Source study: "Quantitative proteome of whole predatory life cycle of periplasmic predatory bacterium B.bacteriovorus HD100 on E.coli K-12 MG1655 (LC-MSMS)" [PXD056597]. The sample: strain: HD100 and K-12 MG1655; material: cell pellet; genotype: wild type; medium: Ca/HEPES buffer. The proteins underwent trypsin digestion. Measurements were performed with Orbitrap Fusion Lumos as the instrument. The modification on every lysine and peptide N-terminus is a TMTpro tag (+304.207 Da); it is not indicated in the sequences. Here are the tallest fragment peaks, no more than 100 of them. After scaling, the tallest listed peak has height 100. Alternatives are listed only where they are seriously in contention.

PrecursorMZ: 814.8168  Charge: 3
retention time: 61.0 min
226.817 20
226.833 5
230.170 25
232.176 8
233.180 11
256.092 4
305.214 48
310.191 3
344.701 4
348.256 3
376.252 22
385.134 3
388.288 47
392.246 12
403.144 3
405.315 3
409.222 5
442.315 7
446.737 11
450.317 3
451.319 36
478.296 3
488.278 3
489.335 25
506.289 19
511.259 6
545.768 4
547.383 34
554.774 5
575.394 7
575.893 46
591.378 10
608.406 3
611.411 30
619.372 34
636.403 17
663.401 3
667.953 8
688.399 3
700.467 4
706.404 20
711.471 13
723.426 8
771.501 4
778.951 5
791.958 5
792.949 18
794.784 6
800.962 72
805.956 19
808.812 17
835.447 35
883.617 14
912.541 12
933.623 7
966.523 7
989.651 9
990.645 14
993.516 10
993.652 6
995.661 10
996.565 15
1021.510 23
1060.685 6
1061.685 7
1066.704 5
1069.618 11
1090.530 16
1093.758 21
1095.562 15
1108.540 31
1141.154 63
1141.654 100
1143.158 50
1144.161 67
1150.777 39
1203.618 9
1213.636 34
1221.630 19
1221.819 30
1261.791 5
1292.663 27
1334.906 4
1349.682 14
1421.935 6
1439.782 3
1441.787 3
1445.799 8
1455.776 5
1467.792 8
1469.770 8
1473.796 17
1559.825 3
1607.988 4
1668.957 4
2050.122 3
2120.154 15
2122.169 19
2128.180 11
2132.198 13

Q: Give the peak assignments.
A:
| m/z | ion |
|---|---|
| 451.319 | y1 |
| 883.617 | y2 |
| 442.315 | y2++ |
| 1093.758 | y4 |
| 547.383 | y4++ |
| 1150.777 | y5 |
| 575.893 | y5++ |
| 1221.819 | y6 |
| 611.411 | y6++ |
| 1334.906 | y7 |
| 667.953 | y7++ |
| 1421.935 | y8 |
| 711.471 | y8++ |
| 1607.988 | y10 |
| 912.541 | y12++ |
| 392.246 | b1 |
| 506.289 | b2 |
| 619.372 | b3 |
| 706.404 | b4 |
| 835.447 | b5 |
| 1021.510 | b7 |
| 1108.540 | b8 |
| 1221.630 | b9 |
| 1292.663 | b10 |
| 1349.682 | b11 |
| 1559.825 | b13 |
| 996.565 | b14++ |
| 488.278 | b2-H2O |
| 688.399 | b4-H2O |
| 1090.530 | b8-H2O |
| 1203.618 | b9-H2O |
| 478.296 | a2 |
| 591.378 | a3 |
| 993.516 | a7 |
| 808.812 | precursor-H2O+++ |
| 403.144 | internal SEGE |
| 700.467 | internal GPLK |
| 305.214 | cleaved tag |

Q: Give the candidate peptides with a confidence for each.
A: SNISEGESIAGPLKK (confidence 99%)

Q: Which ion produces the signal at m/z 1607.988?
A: m/z 1607.988 corresponds to y10, i.e. the last 10 residues (GESIAGPLKK), charge 1+.

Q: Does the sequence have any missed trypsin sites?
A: Yes; the enzyme missed 1, after K14.

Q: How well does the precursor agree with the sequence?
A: Error -1.0 ppm vs. calculated m/z 814.8177.